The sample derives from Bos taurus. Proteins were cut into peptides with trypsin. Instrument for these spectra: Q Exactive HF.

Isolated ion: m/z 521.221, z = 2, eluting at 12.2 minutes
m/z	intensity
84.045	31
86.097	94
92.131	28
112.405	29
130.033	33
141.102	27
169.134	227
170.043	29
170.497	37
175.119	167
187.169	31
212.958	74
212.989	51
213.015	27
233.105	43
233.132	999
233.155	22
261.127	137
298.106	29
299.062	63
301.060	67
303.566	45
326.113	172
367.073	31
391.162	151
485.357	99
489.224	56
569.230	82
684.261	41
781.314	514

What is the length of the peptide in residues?
Length: 8 residues.

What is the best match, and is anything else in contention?
1. M[Oxidation]LPDKDC[Trioxidation]R (prob. 0.90)

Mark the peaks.
- y(1), 175.12
- y(2), 326.11
- y(4), 569.23
- y(5), 684.26
- y(6), 781.31
- y(6)^2, 391.16
- b(2), 261.13
- a(2), 233.13
- parent-CH4SO^2, 489.22
- Imm-L/I, 86.10

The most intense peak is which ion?
m/z 233.132 is a(2): the first 2 residues (ML), charge 1+, minus CO.